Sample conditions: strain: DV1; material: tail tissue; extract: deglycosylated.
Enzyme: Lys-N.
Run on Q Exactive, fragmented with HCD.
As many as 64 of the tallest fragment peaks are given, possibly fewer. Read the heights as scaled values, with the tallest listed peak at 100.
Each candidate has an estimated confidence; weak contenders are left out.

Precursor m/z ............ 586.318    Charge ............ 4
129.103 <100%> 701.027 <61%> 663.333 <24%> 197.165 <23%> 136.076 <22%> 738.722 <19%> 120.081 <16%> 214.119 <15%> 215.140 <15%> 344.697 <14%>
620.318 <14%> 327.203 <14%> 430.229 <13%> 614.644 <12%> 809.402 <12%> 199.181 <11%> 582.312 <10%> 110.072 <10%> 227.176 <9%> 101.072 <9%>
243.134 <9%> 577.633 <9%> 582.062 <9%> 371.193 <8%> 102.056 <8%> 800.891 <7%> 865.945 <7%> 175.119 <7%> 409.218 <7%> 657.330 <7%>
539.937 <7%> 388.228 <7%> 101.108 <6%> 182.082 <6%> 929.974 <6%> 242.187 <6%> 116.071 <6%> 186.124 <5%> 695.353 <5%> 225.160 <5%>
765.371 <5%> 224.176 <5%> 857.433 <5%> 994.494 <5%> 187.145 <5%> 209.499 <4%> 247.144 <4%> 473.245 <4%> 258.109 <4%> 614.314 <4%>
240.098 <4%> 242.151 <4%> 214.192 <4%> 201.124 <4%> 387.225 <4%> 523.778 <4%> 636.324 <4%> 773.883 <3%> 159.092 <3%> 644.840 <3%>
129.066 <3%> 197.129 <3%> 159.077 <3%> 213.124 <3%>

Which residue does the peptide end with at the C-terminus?
R, arginine.

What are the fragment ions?
y(1) +R	175.119
y(6)++	344.697
y(7)++ +E	409.218
y(11)++	644.840
y(11)+++	430.229
y(12)+++ +E	473.245
y(13)++ +E	773.883
y(14)++ +A	809.402
y(14)+++	539.937
y(15)++ +L	865.945
y(15)+++	577.633
y(16)++ +Q	929.974
y(16)+++	620.318
y(17)++ +E	994.494
y(17)+++	663.333
y(18)+++ +L	701.027
y(19)+++ +I	738.722
b(2) +KI	242.187
y(11)-NH3++	636.324
y(13)-NH3++	765.371
y(14)-NH3++	800.891
y(15)-NH3++	857.433
b(2)-H2O	224.176
b(2)-NH3	225.160
a(1)	101.108
a(2)	214.192
p-NH3++++	582.062
int(IL-CO)	199.181
int(LE-CO)	215.140
int(IL)	227.176
int(EQ-H2O)	240.098
int(QL)	242.151
int(LE)	243.134
int(EQ)	258.109
int(LEQ)	371.193
Q immonium	101.072
E immonium	102.056
p-NH3++++ 13C	582.312

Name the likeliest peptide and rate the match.
KILEQLAEESRVEEANTRAR (prob. 0.99)